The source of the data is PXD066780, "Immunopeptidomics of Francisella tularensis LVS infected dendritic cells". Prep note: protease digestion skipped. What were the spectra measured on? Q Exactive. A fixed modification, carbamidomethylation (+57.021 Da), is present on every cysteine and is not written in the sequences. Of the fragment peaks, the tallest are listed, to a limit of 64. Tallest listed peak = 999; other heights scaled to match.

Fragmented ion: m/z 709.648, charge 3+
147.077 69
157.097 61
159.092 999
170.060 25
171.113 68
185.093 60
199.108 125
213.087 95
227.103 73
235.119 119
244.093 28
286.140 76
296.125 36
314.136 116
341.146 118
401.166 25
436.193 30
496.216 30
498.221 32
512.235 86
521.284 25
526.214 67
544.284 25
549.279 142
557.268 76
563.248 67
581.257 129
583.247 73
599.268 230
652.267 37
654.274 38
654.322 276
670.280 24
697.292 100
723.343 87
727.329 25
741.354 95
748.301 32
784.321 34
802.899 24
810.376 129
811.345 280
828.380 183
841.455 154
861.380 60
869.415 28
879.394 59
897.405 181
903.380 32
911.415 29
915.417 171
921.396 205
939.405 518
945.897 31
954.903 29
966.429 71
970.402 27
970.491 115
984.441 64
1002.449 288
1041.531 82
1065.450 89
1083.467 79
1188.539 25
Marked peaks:
y5 557.268
y6 +P 654.322
y7 +S 741.354
y8 +S 828.380
y9 +S 915.417
y10 +S 1002.449
y11 +W 1188.539
y17^2 921.396
b2 +TP 199.108
b3 +S 286.140
b5 +PE 512.235
b6 +S 599.268
b8 +PD 811.345
b9 +Q 939.405
b18^2 954.903
y7-H2O 723.343
y8-H2O 810.376
y9-H2O 897.405
y10-H2O 984.441
b6-H2O 581.257
b18-H2O^2 945.897
a2 171.113
a9 911.415
internal PS-CO 157.097
internal PS 185.093
internal PD 213.087
internal PE 227.103
internal PH 235.119
internal DQ 244.093
internal SPE-H2O 296.125
internal SPE 314.136
internal PDQ 341.146
internal SPES 401.166
internal PHSN 436.193
internal PSPES 498.221
internal PESPD 526.214
internal PHSNI 549.279
internal PESPDQ 654.274
imm W 159.092
Best hit: TPSPESPDQWSSSSPHSNIS (very high, 99%)
Modified residues: none
Theoretical neutral mass: 2125.9189 Da
Protein match: Neurogenic locus notch homolog protein 1 (Notch1, Q01705)
Species: Mus musculus
Neutral mass: 2125.922 Da
Order taken from the database: T1-P2, P4-E5, P7-D8, H16-N18, I19-S20